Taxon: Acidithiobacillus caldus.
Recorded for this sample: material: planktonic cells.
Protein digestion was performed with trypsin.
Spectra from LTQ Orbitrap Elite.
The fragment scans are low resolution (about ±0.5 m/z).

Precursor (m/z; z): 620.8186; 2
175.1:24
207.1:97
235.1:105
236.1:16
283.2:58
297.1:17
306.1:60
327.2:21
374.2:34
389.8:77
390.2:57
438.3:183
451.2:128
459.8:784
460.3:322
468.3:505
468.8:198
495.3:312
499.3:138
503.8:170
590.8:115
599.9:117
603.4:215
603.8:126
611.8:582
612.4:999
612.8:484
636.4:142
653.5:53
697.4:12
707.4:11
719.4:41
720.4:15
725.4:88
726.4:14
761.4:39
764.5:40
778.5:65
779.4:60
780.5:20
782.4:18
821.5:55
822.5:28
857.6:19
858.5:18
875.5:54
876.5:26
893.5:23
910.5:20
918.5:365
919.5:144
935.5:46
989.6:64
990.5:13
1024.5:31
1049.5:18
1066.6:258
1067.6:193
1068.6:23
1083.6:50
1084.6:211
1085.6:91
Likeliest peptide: AYAPGQHGQRR, 99%
Elemental formula: C52H81N21O15
Calculated mass: 1239.6221 Da
Bonds covered: 8 of 10
From protein: Small ribosomal subunit protein uS4 (rpsD, A0A1E7YQU9)
Protein's organism: Acidithiobacillus caldus
Neutral mass: 1239.623 Da
Stretches of unproven order: A1-Y2, P4-G5
Marked peaks: 175.1 is y1; 653.5 is y5; 327.2 is y5 2+; 935.5 is y8; 468.3 is y8 2+; 503.8 is y9 2+; 235.1 is b2; 306.1 is b3; 460.3 is b5; 725.4 is b7; 782.4 is b8; 910.5 is b9; 1066.6 is b10; 499.3 is y4-NH3; 636.4 is y5-NH3; 821.5 is y7-NH3; 989.6 is y9-NH3; 707.4 is b7-H2O; 893.5 is b9-NH3; 207.1 is a2; 611.8 is precursor-H2O 2+; 726.4 is b7 M+1; 822.5 is y7-NH3 M+1; 990.5 is y9-NH3 M+1; 1067.6 is b10 M+1